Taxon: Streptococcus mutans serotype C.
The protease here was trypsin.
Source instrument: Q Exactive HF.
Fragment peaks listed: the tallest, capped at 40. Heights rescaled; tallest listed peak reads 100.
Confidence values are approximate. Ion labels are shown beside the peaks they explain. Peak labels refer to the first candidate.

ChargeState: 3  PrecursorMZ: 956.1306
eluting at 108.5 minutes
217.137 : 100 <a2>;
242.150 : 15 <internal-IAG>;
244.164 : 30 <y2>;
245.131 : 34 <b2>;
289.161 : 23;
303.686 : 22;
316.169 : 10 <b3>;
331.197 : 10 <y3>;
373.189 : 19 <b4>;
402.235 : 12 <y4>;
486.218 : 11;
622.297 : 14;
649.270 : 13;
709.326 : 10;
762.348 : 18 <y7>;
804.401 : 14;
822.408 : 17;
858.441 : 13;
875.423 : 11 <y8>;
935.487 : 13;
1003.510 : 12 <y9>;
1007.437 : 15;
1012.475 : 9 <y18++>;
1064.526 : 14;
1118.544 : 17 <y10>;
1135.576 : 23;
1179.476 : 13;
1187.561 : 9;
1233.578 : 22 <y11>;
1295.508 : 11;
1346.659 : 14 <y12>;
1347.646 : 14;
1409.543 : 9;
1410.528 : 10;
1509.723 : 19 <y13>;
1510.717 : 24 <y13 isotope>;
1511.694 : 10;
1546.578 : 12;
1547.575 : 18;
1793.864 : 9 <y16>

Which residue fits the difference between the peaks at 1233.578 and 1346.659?
The peaks are 113.081 apart, matching leucine or isoleucine (L/I) with residue mass 113.084.

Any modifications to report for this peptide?
No, none.

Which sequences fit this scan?
MIAGLEDITEGNLYIDDKLMNDASPK
Chance of being right: 99%
Probably mixed in: AANDHLSILEAWSYDDTPYLHDDGDNMINMDNR (4+, m/z 956.17): y2 289.161, b6 622.297, y5 649.270, b7 709.326, b8 822.408, b9 935.487, y8 1007.437, b11 1135.576, y12 1409.543